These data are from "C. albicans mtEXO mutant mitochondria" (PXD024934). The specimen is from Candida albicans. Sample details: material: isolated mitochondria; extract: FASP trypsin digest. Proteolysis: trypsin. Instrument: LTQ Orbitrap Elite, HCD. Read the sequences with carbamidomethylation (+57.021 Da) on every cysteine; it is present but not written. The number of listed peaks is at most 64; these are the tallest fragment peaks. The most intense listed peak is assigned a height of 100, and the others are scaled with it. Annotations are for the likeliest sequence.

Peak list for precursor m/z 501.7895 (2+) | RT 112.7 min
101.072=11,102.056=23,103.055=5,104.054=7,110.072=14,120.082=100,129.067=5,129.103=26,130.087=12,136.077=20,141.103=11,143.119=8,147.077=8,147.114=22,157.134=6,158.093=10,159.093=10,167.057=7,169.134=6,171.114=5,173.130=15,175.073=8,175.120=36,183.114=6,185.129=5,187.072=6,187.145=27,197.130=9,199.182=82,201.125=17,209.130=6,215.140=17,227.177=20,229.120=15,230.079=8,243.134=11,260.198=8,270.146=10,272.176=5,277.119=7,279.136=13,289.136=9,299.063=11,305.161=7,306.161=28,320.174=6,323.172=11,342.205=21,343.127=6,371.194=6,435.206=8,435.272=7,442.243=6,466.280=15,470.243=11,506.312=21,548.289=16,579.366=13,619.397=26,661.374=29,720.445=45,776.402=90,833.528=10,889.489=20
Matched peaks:
mz,ion
175.120,y1 +R
306.161,y2 +M
435.206,y3 +E
548.289,y4 +L
661.374,y5 +L
776.402,y6 +D
889.489,y7 +I
227.177,b2 +II
342.205,b3 +D
158.093,y1-NH3
289.136,y2-NH3
199.182,a2
102.056,E immonium
104.054,M immonium
ID: IIDLLEMR
Confidence: 0.99
Modifications: none
Formula: C44H79N11O13S
Calculated mass: 1001.5580 Da
Precursor error: +6.5 ppm
Cleavages seen: 7 of 7
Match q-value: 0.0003